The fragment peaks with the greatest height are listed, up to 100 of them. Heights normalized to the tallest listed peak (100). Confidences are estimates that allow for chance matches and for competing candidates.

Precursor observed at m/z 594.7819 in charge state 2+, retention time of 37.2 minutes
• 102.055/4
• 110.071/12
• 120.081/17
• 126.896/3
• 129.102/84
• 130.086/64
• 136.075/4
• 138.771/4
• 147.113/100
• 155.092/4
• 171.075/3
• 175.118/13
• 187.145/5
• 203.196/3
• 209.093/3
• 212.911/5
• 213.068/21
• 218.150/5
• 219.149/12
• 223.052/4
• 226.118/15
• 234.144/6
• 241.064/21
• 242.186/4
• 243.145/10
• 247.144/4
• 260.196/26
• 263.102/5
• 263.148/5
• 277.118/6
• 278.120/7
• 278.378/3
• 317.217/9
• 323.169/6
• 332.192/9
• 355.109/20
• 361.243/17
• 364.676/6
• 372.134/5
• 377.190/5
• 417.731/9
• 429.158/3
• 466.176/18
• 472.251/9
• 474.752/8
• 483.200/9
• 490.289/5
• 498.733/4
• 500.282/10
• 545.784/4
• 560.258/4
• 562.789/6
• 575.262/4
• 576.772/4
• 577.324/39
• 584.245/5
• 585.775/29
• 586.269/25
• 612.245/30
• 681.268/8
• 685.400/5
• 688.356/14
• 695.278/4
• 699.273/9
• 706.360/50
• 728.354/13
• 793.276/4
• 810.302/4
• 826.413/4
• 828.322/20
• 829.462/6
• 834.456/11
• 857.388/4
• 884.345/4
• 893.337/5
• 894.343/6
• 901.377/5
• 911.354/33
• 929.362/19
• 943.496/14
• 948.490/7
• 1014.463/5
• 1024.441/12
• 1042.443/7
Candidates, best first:
  C[+39.9949]PNKESETIK - 75%
  another sequence or form - 25%
Annotation: y1+ (147.113); y1-H2O+ (129.102); y1-NH3+ (130.086); y6+ (706.360); y5+ (577.324); b8-H2O+ (911.354); b5+ (612.245); prec-H2O++ (585.775); y2+ (260.196); prec-NH3++ (586.269); a2+ (213.068); b2+ (241.064); b3+ (355.109); b7+ (828.322); b8+ (929.362); b4-NH3+ (466.176); y3+ (361.243); y6-H2O+ (688.356); b9-H2O+ (1024.441); y7+ (834.456); internal NK (243.145); y7++ (417.731); b6+ (699.273); b4+ (483.200); b6-H2O+ (681.268); y8++ (474.752); y8+ (948.490); b9+ (1042.443); a5+ (584.245); y4+ (490.289); b7-H2O+ (810.302); y2-H2O+ (242.186); E immonium (102.055); b2-H2O+ (223.052)

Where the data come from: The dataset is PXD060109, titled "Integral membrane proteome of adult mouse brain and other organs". Taxonomy: Mus musculus. Conditions of this sample: genotype: wild type; material: kidney; extract: integral membrane fraction (carbonate-extracted); time: adult. The peptides come from proteins digested with trypsin.